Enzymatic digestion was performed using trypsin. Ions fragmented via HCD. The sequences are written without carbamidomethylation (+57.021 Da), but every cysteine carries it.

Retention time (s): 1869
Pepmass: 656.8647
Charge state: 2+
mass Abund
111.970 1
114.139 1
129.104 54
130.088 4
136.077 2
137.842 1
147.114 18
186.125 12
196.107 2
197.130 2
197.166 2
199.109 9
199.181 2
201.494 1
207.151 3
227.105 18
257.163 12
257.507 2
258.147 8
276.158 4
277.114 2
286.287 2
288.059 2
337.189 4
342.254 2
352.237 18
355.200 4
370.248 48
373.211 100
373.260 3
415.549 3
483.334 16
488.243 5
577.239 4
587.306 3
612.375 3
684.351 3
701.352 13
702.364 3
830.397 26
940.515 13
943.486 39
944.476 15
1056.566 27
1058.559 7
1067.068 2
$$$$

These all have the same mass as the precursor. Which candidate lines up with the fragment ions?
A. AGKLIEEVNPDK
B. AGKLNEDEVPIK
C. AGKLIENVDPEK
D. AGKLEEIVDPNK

AGKLIENVDPEK, choice C.

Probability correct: 99%
Peak annotations: y1-H2O = 129.104, y1-NH3 = 130.088, y1 = 147.114, internal GK = 186.125, internal PE-CO = 199.109, internal PE = 227.105, b3 = 257.163, y2-H2O = 258.147, y2 = 276.158, a4 = 342.254, b4-H2O = 352.237, y3-H2O = 355.200, b4 = 370.248, y3 = 373.211, b5 = 483.334, y4 = 488.243, y5 = 587.306, b6 = 612.375, y6 = 701.352, y7 = 830.397, b9 = 940.515, y8 = 943.486, y9 = 1056.566